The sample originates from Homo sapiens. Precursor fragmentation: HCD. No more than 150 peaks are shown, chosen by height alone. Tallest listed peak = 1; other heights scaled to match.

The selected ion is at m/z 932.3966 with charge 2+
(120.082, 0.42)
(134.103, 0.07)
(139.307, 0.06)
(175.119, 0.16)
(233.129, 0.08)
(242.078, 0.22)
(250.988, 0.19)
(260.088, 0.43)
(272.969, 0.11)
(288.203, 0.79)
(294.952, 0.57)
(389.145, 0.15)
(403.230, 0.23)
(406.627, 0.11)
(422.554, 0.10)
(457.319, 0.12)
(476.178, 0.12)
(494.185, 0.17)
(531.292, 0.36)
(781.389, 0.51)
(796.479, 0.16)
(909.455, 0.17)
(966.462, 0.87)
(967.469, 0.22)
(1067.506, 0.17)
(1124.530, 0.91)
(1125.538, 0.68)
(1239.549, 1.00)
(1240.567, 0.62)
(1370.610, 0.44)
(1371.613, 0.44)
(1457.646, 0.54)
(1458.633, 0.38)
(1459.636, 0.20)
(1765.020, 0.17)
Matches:
#1 N[Deamidated]GSFSMDGTGQSYQDLR (confidence 99%)
Modified residues: deamidation on N1 | Calculated monoisotopic mass: 1862.7741 Da | Precursor mass error: +2.4 ppm | Bond coverage: 13 of 16 | Species: Homo sapiens
Fragment annotation: 175.119 y1, 288.203 y2, 403.230 y3, 531.292 y4, 781.389 y6, 909.455 y7, 966.462 y8, 1067.506 y9, 1124.530 y10, 1239.549 y11, 1370.610 y12, 1457.646 y13, 260.088 b3, 494.185 b5, 242.078 b3-H2O, 389.145 b4-H2O, 476.178 b5-H2O, 120.082 imm. F, 967.469 y8 iso1, 1125.538 y10 iso1, 1371.613 y12 iso1